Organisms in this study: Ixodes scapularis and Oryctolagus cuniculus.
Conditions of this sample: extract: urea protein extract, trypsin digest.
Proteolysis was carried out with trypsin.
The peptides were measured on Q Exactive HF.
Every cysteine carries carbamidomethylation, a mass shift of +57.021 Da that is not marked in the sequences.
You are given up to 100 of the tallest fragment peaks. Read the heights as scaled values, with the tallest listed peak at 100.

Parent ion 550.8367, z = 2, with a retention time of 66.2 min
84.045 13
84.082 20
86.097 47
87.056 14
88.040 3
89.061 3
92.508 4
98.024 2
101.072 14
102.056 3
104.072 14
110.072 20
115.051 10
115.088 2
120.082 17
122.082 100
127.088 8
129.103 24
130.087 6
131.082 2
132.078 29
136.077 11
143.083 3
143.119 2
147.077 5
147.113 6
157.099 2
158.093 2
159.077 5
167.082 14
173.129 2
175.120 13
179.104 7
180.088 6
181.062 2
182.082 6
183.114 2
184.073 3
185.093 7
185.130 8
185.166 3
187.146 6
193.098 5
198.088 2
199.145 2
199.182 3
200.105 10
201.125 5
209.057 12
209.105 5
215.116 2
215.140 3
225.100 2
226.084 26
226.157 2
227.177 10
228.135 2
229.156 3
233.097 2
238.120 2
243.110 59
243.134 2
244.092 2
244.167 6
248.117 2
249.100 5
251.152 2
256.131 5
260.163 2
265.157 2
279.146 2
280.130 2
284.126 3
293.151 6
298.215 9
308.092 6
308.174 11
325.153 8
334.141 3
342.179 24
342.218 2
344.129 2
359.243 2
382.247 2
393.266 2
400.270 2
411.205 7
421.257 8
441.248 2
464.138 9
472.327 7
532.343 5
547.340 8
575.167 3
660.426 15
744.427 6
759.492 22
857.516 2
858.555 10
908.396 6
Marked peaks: y1+ = 147.113, y2+ = 244.167, y3+ = 400.270, y4+ = 547.340, y5+ = 660.426, y6+ = 759.492, y7+ = 858.555, b2+ = 243.110, b3+ = 342.179, b4+ = 441.248, y1-H2O+ = 129.103, y1-NH3+ = 130.087, y2-H2O+ = 226.157, b2-H2O+ = 225.100, b2-NH3+ = 226.084, b3-NH3+ = 325.153, a1+ = 87.056, a2+ = 215.116, Imm-Q-NH3 = 84.045, Imm-K-NH3 = 84.082, Imm-L/I = 86.097, Imm-Q = 101.072, Imm-F = 120.082
Top hit: NQVVLFRPK (99%)
Molecular formula: C51H85N15O12
Calculated monoisotopic mass: 1099.6502 Da
Intensity explained: 41%
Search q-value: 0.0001
Taxon: Ixodes scapularis
Neutral mass: 1099.659 Da